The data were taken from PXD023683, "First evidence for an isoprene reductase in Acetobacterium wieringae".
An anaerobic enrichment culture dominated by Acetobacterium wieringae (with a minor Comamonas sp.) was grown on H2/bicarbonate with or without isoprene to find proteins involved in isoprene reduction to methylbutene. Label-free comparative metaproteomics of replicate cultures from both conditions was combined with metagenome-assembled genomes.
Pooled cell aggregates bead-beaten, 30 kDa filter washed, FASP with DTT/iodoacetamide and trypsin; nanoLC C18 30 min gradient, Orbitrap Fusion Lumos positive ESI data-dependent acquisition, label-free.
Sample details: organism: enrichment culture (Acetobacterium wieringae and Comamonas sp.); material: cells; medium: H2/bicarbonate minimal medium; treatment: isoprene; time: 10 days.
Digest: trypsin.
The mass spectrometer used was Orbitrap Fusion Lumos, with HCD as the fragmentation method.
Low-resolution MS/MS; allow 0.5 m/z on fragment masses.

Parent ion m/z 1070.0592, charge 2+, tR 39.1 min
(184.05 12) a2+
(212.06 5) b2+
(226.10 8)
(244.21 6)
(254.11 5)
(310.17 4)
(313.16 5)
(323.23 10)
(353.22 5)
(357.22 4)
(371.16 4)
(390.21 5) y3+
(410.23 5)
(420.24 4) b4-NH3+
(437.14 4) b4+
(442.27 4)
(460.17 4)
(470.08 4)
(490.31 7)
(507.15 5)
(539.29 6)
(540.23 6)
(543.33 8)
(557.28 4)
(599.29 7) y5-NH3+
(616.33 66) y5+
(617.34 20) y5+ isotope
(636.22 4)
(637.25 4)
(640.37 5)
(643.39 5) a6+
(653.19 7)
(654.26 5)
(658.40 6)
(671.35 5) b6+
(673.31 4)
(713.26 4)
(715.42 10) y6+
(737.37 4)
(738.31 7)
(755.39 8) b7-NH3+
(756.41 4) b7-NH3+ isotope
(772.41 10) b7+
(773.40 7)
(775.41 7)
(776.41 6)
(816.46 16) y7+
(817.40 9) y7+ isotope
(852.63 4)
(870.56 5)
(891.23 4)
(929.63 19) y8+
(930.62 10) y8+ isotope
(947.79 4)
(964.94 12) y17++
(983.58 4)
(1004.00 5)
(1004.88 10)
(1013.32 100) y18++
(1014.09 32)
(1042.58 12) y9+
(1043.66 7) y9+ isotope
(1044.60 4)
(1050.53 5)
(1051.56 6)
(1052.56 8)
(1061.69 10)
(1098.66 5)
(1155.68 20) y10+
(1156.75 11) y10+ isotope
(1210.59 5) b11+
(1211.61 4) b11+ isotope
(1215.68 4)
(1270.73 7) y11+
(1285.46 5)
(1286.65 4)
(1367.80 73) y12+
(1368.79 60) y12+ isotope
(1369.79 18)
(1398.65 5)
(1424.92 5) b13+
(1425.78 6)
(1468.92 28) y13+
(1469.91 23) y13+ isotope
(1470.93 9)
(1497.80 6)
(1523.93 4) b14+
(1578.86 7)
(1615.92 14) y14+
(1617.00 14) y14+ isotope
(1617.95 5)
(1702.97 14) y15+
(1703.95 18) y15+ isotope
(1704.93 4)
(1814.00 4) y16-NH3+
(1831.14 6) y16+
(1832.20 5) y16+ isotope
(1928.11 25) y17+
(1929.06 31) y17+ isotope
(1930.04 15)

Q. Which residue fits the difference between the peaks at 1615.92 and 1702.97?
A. A residue mass of 87.03, that of serine (S), matches the observed gap of 87.05.

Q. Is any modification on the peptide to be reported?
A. None.

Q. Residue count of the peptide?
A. The peptide has 19 residues.

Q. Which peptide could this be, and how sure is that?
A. NPPQSFTPDLIITVPETNR, 0.99

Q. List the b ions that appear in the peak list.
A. b2, b4, b6, b7, b11, b13 and b14.

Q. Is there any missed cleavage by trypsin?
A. Zero.